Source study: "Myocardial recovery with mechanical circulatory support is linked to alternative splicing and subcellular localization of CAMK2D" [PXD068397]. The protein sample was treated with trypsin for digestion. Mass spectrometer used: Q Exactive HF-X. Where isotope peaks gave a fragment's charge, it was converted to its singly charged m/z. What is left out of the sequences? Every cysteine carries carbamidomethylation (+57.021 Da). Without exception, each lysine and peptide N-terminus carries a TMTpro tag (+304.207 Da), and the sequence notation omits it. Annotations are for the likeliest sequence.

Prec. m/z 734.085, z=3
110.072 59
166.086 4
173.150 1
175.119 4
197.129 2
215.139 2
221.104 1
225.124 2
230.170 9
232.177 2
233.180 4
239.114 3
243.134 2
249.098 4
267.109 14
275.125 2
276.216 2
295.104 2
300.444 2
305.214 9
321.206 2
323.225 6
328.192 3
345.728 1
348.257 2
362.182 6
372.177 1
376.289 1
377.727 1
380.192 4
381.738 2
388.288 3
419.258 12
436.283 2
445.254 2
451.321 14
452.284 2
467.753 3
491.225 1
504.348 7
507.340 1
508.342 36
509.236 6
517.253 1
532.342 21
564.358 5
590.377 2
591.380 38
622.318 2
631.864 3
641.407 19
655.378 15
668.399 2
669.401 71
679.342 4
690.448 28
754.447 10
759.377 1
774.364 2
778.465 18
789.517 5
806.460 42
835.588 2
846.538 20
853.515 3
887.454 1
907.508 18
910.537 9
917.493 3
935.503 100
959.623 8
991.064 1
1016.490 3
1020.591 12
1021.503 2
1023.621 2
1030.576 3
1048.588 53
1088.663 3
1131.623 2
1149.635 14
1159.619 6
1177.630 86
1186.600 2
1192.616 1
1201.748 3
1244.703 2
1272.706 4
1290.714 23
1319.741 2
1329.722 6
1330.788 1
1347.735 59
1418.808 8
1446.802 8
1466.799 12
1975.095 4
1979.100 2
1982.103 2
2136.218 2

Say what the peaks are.
451.321: y1 +K; 508.342: y2 +G; 655.378: y3 +M(ox); 328.192: y3++; 754.447: y4 +V; 377.727: y4++; 853.515: y5 +V; 910.537: y6 +G; 1023.621: y7 +L; 419.258: b1 +N; 532.342: b2 +L; 669.401: b3 +H; 806.460: b4 +H; 935.503: b5 +E; 1048.588: b6 +L; 1177.630: b7 +E; 1290.714: b8 +L; 1347.735: b9 +G; 1446.802: b10 +V; 591.380: y3-CH4SO; 690.448: y4-CH4SO; 345.728: y4-CH4SO++; 789.517: y5-CH4SO; 846.538: y6-CH4SO; 959.623: y7-CH4SO; 1088.663: y8-CH4SO; 1201.748: y9-CH4SO; 1330.788: y10-CH4SO; 917.493: b5-H2O; 1030.576: b6-H2O; 1159.619: b7-H2O; 1272.706: b8-H2O; 1329.722: b9-H2O; 504.348: a2; 641.407: a3; 778.465: a4; 907.508: a5; 1020.591: a6; 1149.635: a7; 1319.741: a9; 1418.808: a10; 215.139: EL-CO internal; 225.124: EL-H2O internal; 239.114: HE-CO internal; 243.134: EL internal; 249.098: HE-H2O internal; 267.109: HE internal; 275.125: HH internal; 362.182: HEL-H2O internal; 372.177: ELE internal; 380.192: HEL internal; 509.236: HELE internal; 517.253: LHHE internal; 110.072: imm. H; 305.214: whole tag

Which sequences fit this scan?
- NLHHELELGVVM(ox)GK | secure, 99%

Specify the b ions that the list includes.
b1, b2, b3, b4, b5, b6, b7, b8, b9 and b10.